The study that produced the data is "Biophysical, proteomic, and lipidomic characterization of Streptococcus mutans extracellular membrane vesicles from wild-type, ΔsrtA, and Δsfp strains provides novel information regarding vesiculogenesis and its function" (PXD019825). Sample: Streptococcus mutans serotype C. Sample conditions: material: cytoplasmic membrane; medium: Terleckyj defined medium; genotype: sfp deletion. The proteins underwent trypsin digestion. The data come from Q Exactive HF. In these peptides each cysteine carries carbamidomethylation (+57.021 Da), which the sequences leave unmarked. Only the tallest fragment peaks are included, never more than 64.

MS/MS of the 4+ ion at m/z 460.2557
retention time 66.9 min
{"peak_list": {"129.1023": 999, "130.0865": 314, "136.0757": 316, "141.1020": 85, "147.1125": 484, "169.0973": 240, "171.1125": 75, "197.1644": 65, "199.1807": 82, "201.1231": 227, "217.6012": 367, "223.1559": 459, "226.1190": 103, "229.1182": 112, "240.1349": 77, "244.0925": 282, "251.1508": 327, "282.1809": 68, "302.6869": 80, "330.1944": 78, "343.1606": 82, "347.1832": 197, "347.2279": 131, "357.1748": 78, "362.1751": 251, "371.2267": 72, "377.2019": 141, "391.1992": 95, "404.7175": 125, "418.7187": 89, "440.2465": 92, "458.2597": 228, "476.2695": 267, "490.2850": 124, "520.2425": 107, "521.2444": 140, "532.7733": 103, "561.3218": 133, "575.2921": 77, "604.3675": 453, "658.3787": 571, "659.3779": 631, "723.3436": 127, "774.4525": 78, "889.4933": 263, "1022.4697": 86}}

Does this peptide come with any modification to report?
No, there is none to report.

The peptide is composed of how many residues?
16 residues long.

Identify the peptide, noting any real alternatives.
HINKDDIIDAVKESLK - 99%

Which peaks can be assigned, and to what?
y1-H2O at 129.1023, y1 at 147.1125, a2 at 223.1559, y5 at 604.3675, b2 at 251.1508, y1-NH3 at 130.0865, y4 at 476.2695, y8 at 889.4933, b6++ at 362.1751, y4-H2O at 458.2597, b3-H2O at 347.1832, y3 at 347.2279, b6 at 723.3436, b9++ at 532.7733, b7++ at 418.7187, y5++ at 302.6869
Likely interfering peptide: YLNEVVPALTEK (3+), giving y3 at 377.2019, b3 at 391.1992, y4 at 490.2850, b4 at 520.2425, y5 at 561.3218, y6 at 658.3787